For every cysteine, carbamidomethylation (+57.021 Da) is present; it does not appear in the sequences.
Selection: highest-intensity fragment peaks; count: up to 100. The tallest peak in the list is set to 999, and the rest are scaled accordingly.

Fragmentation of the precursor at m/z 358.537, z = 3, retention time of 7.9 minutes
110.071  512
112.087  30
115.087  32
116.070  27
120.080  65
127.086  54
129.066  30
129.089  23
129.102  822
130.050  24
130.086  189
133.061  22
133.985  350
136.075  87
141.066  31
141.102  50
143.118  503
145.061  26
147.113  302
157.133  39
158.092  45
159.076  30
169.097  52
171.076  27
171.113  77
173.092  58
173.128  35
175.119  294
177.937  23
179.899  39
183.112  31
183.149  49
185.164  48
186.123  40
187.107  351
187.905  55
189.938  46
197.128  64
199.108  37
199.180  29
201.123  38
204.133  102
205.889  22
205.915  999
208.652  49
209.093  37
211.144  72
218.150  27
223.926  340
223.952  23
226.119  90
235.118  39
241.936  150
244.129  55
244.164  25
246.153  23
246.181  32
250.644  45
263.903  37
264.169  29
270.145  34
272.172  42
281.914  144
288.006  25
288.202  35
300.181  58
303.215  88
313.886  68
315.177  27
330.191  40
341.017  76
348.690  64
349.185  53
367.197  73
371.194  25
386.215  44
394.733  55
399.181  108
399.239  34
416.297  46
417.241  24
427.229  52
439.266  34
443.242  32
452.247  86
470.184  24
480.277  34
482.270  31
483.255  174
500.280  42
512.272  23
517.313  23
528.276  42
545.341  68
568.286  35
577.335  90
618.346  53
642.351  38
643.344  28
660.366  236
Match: GIDKN(deam)EIKR
Reliability: confident
PTMs: deamidation on N5
Explained intensity: 19%
Residues the ladder does not order: G1-I2
Ions assigned:
- y1, 175.119
- y2, 303.215
- y3, 416.297
- y3(2+), 208.652
- y4, 545.341
- y5, 660.366
- y6(2+), 394.733
- y7(2+), 452.247
- b2, 171.113
- y1-NH3, 158.092
- y4-H2O(2+), 264.169
- y5-H2O, 642.351
- y5-NH3, 643.344
- y7-H2O(2+), 443.242
- y8-NH3(2+), 500.280
- b4-NH3(2+), 199.108
- a2, 143.118
- imm. R-NH3, 112.087

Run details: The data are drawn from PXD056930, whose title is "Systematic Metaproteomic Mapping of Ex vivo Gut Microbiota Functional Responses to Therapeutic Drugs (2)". Experimental condition: organism: human gut metagenome; material: feces (ex vivo cultured gut microbiota). Proteins were proteolysed with trypsin. Tandem mass spectra were obtained on Orbitrap Exploris 480 by means of HCD fragmentation.